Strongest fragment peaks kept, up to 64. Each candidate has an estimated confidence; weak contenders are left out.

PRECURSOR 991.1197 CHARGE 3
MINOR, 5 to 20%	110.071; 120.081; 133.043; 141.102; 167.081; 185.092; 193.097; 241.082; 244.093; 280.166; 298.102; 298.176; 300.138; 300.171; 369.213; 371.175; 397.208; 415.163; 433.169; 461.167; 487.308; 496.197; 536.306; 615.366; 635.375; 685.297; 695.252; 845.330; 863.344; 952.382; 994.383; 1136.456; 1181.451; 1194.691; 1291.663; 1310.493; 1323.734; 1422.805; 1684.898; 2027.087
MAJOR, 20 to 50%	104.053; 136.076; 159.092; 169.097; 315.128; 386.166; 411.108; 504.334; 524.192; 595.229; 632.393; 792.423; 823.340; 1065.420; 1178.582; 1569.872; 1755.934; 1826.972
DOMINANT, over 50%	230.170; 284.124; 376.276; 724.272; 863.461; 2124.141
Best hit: EEGYTDPAMAAQDAMVLWEAC[Carbamidomethyl]QQK[TMT6plex] (99%)
Mods: carbamidomethylation on C21 and a TMT 6/10/11-plex tag on K24
Mass error: -0.9 ppm
Bonds covered: 12 of 23
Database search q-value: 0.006
Species: Homo sapiens
Measured neutral mass: 2970.337 Da
Residues whose order the peaks leave open: E1-D6, P7-A8, Q12-V16, W18-E19
Marked peaks: [(284.124, "internal-DPA"), (376.276, "y1"), (230.170, "whole tag"), (863.461, "y5"), (504.334, "y2"), (159.092, "imm(W)"), (792.423, "y4"), (1178.582, "y7"), (136.076, "imm(Y)"), (315.128, "internal-AQD"), (632.393, "y3"), (1065.420, "b10"), (104.053, "imm(M)"), (386.166, "internal-AAQD"), (1291.663, "y8"), (298.102, "b3-18"), (994.383, "b9"), (415.163, "internal-DPAM"), (615.366, "y3-17"), (487.308, "y2-17"), (1136.456, "b11"), (300.138, "internal-PAM"), (371.175, "internal-PAMA"), (241.082, "b2-18"), (133.043, "imm(C(cam))"), (863.344, "b8"), (461.167, "b4-18"), (695.252, "b6"), (845.330, "b8-18")]

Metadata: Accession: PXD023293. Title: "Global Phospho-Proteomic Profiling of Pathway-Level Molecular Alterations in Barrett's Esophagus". Source organism: Homo sapiens. Cleavage enzyme: trypsin. Instrument | Q Exactive HF-X. Fragments with a clear isotope pattern were recalculated as singly charged ions.